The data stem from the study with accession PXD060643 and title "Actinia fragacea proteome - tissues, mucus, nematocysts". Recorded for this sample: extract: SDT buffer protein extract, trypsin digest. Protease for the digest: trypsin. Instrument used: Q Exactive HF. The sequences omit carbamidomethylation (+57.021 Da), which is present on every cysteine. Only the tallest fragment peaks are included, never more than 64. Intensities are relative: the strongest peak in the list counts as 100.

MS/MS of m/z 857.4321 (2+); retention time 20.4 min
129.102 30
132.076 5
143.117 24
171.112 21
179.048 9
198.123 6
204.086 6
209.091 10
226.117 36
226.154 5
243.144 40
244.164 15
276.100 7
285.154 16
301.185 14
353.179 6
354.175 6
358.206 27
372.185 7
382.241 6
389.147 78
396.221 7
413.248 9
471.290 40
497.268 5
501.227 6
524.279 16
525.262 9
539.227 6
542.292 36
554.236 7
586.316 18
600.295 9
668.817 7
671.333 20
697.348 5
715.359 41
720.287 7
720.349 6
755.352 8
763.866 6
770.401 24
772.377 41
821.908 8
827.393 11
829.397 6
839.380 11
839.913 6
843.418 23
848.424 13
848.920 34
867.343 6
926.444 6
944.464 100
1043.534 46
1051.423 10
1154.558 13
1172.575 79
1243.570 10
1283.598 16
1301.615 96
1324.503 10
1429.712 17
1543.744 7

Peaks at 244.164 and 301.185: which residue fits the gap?
For a gap of 57.021, the match is glycine (G), with residue mass 57.021.

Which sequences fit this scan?
AVNKEEVTQEDLGGPK (prob. 0.99)

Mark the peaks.
129.102 is y1-18, 143.117 is a2, 171.112 is b2, 226.154 is y2-18, 243.144 is int NK, 244.164 is y2, 285.154 is b3, 301.185 is y3, 354.175 is int NKE-18, 358.206 is y4, 372.185 is int NKE, 396.221 is b4-17, 413.248 is b4, 471.290 is y5, 501.227 is int NKEE, 524.279 is b5-18, 525.262 is b5-17, 542.292 is b5, 586.316 is y6, 671.333 is b6, 697.348 is y7-18, 715.359 is y7, 763.866 is y14-17(2+), 770.401 is b7, 772.377 is y14(2+), 821.908 is y15(2+), 843.418 is y8, 848.424 is precursor-18(2+), 848.920 is precursor-17(2+), 926.444 is y9-18, 944.464 is y9, 1043.534 is y10, 1154.558 is y11-18, 1172.575 is y11, 1243.570 is b11, 1283.598 is y12-18, 1301.615 is y12, 1429.712 is y13, 1543.744 is y14

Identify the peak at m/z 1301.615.
The peak at m/z 1301.615 is y12: the last 12 residues (EEVTQEDLGGPK), charge 1+.

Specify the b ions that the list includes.
b2, b3, b4, b5, b6, b7 and b11.

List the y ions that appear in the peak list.
y2, y3, y4, y5, y6, y7, y8, y9, y10, y11, y12, y13, y14 and y15.

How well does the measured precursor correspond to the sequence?
The mass error is -4.9 ppm, as the calculated m/z is 857.4363.